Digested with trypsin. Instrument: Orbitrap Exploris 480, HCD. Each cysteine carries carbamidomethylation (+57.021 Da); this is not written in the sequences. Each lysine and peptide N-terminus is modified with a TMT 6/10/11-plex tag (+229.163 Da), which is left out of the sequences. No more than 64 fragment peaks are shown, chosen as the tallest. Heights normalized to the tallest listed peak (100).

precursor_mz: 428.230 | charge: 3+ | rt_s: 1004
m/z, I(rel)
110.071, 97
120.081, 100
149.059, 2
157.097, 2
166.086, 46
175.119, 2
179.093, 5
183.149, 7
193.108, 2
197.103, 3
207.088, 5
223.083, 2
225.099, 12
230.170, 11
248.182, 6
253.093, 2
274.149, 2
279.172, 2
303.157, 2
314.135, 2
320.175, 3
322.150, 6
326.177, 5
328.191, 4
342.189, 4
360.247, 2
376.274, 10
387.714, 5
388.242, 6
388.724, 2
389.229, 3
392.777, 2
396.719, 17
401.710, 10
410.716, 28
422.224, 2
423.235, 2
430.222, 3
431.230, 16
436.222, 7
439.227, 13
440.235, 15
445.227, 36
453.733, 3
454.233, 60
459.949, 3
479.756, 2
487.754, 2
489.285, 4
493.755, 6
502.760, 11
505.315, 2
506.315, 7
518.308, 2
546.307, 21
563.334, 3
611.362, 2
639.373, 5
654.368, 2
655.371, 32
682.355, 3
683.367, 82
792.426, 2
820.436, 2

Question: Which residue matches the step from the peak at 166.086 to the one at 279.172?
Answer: Gap 113.086: leucine or isoleucine (L/I), residue mass 113.084.

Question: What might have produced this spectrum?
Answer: {"GTTGHHSPLF": "almost certain, 99%"}

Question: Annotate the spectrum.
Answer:
ion	m/z
imm. H	110.071
imm. F	120.081
y1+	166.086
int. HS-CO	197.103
int. HS-H2O	207.088
int. HS	225.099
cleaved tag	230.170
y2+	279.172
int. HSP	322.150
b5++	342.189
a2+	360.247
b2+	388.242
b6-H2O++	401.710
b6++	410.716
precursor-H2O+++	422.224
b7-H2O++	445.227
b7++	454.233
b3+	489.285
b8-H2O++	493.755
b8++	502.760
b4+	546.307
a5+	655.371
b5+	683.367

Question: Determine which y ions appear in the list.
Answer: y1 and y2.